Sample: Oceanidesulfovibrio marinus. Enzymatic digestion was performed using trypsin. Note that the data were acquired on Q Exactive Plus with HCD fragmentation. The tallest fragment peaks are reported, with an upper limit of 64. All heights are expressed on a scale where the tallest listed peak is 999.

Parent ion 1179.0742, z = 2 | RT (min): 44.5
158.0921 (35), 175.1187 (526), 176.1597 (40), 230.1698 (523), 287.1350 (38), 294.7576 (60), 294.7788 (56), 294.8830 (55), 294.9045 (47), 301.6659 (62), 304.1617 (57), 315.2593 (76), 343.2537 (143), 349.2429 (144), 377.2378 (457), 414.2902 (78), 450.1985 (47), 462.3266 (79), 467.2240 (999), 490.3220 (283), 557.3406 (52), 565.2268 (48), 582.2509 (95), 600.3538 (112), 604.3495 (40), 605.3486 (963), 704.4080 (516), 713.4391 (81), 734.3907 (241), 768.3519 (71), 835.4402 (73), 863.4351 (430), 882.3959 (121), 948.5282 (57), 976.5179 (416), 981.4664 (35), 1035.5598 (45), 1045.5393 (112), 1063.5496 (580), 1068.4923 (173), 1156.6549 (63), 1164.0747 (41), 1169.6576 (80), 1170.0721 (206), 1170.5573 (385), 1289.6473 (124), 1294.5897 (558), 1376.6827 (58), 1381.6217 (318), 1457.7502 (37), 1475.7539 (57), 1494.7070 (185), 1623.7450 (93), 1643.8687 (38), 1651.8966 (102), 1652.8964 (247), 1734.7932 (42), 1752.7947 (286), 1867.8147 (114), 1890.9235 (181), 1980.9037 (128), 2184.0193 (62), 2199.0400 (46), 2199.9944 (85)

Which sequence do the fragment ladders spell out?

The precursor has m/z 1179.0742 and charge 2+, which gives a neutral mass of 2356.134 Da.

y series, reading in from the C-terminus, initial value water plus a proton (19.018):
y1 175.1187: +156.1009 = R
y2 304.1617: +129.0430 = E
y3 467.2240: +163.0623 = Y
y4 582.2509: +115.0269 = D
y6 768.3519: +186.1010 = possibly S + V (order not shown)
y7 882.3959: +114.0440 = N
y8 981.4664: +99.0705 = V
y9 1068.4923: +87.0259 = S
y11 1294.5897: +226.0974 = possibly E + P (order not shown)
y12 1381.6217: +87.0320 = S
y13 1494.7070: +113.0853 = L/I
y14 1623.7450: +129.0380 = E
y15 1752.7947: +129.0497 = E
y16 1867.8147: +115.0200 = D
y17 1980.9037: +113.0890 = L/I
From: last y ion; to: whole peptide (MH+); difference: 376.24 = F with the terminal +229.16

b series read N-terminus first; origin at a proton (1.007):
b1 377.2378: +376.2305 = F with the terminal +229.16
b2 490.3220: +113.0842 = L/I
b3 605.3486: +115.0266 = D
b4 734.3907: +129.0421 = E
b5 863.4351: +129.0444 = E
b6 976.5179: +113.0828 = L/I
b7 1063.5496: +87.0317 = S
b9 1289.6473: +226.0977 = possibly E + P (order not shown)
b10 1376.6827: +87.0354 = S
b11 1475.7539: +99.0712 = V
b ion 1890.9235: +415.1696 = unidentified residues
Last b -> MH+ - H2O (whole peptide): 448.21 = unidentified residues

Partial sequence: [TMT6plex]-FLDEELS<226.0977>SVN<186.1010>DYER. Read L as L or I.

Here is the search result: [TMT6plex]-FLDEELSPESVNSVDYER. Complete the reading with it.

PE accounts for the 226.0977 gap (calc. 226.095).
SV accounts for the 186.1010 gap (calc. 186.100).
Whole peptide: calculated 2356.127 Da, measured 2356.134.

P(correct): 99%
Fragment ions: 158.0921: y_1-NH3 | 175.1187: y_1 | 230.1698: tag ion | 287.1350: y_2-NH3 | 304.1617: y_2 | 349.2429: a_1 | 377.2378: b_1 | 450.1985: y_3-NH3 | 462.3266: a_2 | 467.2240: y_3 | 490.3220: b_2 | 565.2268: y_4-NH3 | 582.2509: y_4 | 605.3486: b_3 | 734.3907: b_4 | 768.3519: y_6 | 835.4402: a_5 | 863.4351: b_5 | 882.3959: y_7 | 948.5282: a_6 | 976.5179: b_6 | 981.4664: y_8 | 1035.5598: a_7 | 1045.5393: b_7-H2O | 1063.5496: b_7 | 1068.4923: y_9 | 1170.0721: prec-H2O++ | 1170.5573: prec-NH3++ | 1289.6473: b_9 | 1294.5897: y_11 | 1376.6827: b_10 | 1381.6217: y_12 | 1475.7539: b_11 | 1494.7070: y_13 | 1623.7450: y_14 | 1734.7932: y_15-H2O | 1752.7947: y_15 | 1867.8147: y_16 | 1890.9235: b_15 | 1980.9037: y_17